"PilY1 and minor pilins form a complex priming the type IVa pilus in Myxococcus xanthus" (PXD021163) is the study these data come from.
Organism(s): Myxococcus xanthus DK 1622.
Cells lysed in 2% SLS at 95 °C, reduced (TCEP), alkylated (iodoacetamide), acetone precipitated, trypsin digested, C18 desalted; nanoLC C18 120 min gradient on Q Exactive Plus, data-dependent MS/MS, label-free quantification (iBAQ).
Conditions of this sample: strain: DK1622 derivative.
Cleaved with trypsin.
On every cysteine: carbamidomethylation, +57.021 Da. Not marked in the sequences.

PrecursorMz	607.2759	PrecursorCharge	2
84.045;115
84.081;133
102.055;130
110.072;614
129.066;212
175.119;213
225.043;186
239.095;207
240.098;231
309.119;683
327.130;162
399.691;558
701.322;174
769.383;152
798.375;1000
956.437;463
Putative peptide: EQSAPPQEGDR (probable, 90%)
Calculated monoisotopic mass: 1212.5371 Da; Explained intensity: 58%; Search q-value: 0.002; From protein: GYF domain-containing protein (MXAN_2752, Q1D8Q4); Position in protein: 587-597; Species: Myxococcus xanthus; Measured neutral mass: 1212.537 Da
Identified fragments: 84.05: imm(E-H2O), 102.06: a1+, 175.12: y1+, 240.10: b2-H2O+, 327.13: b3-H2O+, 399.69: y7++, 701.32: y6+, 798.38: y7+, 956.44: y9+